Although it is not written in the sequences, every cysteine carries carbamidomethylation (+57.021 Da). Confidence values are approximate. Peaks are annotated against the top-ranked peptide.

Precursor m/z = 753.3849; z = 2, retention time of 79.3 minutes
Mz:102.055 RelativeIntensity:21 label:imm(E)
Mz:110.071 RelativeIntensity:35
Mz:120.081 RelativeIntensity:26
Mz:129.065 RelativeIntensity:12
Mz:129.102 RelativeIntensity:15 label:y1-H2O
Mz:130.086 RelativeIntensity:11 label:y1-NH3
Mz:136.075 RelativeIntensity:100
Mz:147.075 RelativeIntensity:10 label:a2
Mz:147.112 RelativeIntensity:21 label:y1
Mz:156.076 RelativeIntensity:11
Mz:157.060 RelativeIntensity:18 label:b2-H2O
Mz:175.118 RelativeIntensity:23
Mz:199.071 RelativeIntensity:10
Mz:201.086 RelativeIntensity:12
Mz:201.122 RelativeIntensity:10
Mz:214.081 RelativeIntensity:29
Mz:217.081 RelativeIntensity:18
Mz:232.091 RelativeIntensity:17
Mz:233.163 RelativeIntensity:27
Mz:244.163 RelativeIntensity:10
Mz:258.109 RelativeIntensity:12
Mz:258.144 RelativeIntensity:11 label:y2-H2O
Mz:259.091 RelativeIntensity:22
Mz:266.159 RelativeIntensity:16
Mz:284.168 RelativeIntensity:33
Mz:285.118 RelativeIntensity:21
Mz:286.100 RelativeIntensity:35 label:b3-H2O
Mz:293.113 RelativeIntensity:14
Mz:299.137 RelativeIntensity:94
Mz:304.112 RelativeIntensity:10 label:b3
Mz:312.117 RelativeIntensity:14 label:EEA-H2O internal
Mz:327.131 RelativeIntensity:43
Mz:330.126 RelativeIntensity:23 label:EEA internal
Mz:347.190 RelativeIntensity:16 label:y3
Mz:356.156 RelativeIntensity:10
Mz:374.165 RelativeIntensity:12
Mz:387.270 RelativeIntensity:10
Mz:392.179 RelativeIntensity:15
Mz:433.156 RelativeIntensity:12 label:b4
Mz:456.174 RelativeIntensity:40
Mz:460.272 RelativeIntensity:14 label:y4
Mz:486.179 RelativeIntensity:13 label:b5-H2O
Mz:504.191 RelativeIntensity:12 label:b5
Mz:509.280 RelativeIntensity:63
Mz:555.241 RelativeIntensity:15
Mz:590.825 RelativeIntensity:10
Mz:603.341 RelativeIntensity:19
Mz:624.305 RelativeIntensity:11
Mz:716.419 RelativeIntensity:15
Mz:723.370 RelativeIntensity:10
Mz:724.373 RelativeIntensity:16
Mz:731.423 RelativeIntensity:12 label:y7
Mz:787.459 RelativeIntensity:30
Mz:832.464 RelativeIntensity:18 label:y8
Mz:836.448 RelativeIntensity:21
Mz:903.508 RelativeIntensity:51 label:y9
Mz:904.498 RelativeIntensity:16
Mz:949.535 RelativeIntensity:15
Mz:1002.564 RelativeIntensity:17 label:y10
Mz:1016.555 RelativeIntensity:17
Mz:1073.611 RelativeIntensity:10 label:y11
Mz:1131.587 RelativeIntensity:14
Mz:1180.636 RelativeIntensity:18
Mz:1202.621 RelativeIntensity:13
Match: SSEEAVATTVALAEK [0.99]
PTMs: none; Theoretical neutral mass: 1504.7621 Da; Precursor mass error: -4.5 ppm; Backbone bonds with an ion: 9 of 14; Order not fixed by the main ion series: S1-E3, T9-A11, A13-E14

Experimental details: Cleavage enzyme: trypsin. Instrument and fragmentation method: Q Exactive, HCD.